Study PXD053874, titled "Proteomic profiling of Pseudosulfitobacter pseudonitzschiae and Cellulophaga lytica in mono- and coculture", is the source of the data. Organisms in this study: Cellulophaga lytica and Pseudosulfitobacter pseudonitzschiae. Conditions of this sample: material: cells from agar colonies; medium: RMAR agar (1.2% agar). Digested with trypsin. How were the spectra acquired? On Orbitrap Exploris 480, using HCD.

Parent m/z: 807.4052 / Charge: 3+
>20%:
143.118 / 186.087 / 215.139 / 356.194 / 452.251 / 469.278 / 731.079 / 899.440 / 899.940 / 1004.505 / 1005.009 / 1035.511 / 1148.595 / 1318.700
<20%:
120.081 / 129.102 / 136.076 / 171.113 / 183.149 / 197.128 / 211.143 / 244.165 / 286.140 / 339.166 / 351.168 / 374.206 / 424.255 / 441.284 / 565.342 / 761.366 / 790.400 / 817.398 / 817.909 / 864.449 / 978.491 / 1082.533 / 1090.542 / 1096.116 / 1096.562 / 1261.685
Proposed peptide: EIGNPIYIAETHANMSDIYIR
Confidence in the match: possible, 60%
Peak identities: 1082.533 = y(9) | 817.398 = y(14)++ | 215.139 = a(2) | 136.076 = imm. Y